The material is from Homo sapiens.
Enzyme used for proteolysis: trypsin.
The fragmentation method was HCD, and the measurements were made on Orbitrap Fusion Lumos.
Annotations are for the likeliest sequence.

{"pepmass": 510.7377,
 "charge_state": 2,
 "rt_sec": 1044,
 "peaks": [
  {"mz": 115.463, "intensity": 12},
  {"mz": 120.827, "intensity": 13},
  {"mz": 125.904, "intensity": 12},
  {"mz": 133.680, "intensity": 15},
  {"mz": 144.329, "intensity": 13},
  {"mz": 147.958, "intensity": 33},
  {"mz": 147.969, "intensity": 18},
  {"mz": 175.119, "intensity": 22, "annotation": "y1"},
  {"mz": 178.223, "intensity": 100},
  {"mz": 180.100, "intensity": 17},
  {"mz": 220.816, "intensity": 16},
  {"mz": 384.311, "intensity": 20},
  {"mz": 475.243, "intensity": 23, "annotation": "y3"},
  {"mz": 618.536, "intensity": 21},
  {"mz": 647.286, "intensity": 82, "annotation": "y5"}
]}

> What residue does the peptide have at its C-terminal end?
Arginine (R)

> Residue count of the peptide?
Length: 7 residues.

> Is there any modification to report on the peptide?
Yes, the following: a diglycine remnant of ubiquitin on K2.

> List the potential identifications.
MK[GG]GDYHR (0.95)

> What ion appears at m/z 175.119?
That's y1 at m/z 175.119, in other words the last residue (R), charge 1+.

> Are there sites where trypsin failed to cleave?
Count: 0.